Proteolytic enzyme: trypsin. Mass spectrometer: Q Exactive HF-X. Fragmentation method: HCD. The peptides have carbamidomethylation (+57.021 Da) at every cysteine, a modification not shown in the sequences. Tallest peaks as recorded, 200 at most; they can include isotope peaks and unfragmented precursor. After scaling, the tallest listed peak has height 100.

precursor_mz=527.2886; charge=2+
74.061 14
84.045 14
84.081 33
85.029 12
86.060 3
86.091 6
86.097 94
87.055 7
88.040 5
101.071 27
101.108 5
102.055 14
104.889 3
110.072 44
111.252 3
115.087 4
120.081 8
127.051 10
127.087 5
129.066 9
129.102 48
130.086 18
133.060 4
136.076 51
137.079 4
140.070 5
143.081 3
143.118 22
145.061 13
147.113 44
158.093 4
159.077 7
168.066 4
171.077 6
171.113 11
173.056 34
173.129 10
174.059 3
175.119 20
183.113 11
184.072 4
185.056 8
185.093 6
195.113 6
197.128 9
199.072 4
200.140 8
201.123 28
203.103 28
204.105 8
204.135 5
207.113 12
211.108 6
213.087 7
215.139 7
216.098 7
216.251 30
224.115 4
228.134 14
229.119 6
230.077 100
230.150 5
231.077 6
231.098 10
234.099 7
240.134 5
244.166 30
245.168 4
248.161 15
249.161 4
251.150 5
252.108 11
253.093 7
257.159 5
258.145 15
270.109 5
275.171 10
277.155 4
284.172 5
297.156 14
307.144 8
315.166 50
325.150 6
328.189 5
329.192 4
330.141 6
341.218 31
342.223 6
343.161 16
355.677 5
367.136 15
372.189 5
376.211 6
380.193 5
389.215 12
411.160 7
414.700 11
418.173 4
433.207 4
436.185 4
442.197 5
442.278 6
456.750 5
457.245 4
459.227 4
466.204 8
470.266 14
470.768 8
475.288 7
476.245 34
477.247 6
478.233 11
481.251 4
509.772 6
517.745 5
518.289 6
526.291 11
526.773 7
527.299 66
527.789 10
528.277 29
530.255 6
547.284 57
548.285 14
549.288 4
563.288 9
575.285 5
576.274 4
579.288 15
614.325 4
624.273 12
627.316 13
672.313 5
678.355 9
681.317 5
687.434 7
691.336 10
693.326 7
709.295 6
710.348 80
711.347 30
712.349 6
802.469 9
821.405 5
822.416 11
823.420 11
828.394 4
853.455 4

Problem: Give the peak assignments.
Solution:
* 147.113 = y1 +K
* 248.161 = y2 +T
* 475.288 = y4 +VQ
* 687.434 = y6 +VL
* 802.469 = y7 +D
* 470.266 = y8^2+ +H
* 252.108 = b3 +GGH
* 367.136 = b4 +D
* 466.204 = b5 +V
* 579.288 = b6 +L
* 678.355 = b7 +V
* 129.102 = y1-H2O
* 130.086 = y1-NH3
* 230.150 = y2-H2O
* 234.099 = b3-H2O
* 87.055 = a2
* 224.115 = a3
* 518.289 = p-H2O^2+
* 328.189 = int DVL
* 341.218 = int LVQ
* 74.061 = immonium T
* 84.045 = immonium Q-NH3
* 84.081 = immonium K-NH3
* 86.097 = immonium L/I
* 88.040 = immonium D
* 101.071 = immonium Q
* 101.108 = immonium K
* 110.072 = immonium H
* 249.161 = y2 M+1
* 342.223 = int LVQ M+1
* 470.768 = y8^2+ M+1

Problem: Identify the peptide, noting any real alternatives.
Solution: GGHDVLVQTK
P(correct): 99%

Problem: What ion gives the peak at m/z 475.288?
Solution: m/z 475.288 represents y4, namely the last 4 residues (VQTK), charge 1+.

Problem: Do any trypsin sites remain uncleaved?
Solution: None were missed.

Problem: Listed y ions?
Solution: y1, y2, y4, y6, y7 and y8.

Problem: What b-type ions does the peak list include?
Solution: b3, b4, b5, b6 and b7.